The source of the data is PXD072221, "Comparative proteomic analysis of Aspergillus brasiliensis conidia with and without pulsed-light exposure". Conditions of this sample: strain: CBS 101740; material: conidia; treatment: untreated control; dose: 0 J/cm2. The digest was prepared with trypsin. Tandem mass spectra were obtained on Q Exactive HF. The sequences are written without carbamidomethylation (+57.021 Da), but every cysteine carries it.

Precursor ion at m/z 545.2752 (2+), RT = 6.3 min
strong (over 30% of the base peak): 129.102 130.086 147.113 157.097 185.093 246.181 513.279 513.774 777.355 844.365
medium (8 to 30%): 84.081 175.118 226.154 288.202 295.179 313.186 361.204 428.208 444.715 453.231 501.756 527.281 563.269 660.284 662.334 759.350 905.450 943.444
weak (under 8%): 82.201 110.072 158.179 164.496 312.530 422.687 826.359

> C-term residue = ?
Lysine, K.

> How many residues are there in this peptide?
It contains 10 residues.

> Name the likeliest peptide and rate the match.
SPKDVSDDVK (confidence 99%)

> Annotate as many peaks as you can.
mz,ion
84.081,immonium K-NH3
129.102,y1-H2O
130.086,y1-NH3
147.113,y1
157.097,a2
185.093,b2
226.154,internal PK
246.181,y2
295.179,b3-H2O
313.186,b3
361.204,y3
422.687,b8^2
428.208,b4
444.715,y8-NH3^2
453.231,y8^2
501.756,y9^2
527.281,b5
563.269,y5
662.334,y6
759.350,y7-H2O
777.355,y7
826.359,b8-H2O
844.365,b8
905.450,y8
943.444,b9

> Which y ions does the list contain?
y1, y2, y3, y5, y6, y7, y8 and y9.

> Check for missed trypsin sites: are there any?
Yes: after K3 (1 in all).

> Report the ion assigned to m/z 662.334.
Ion: y6. m/z: 662.334. Corresponds to the last 6 residues (VSDDVK), charge 1+.

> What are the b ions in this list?
b2, b3, b4, b5, b8 and b9.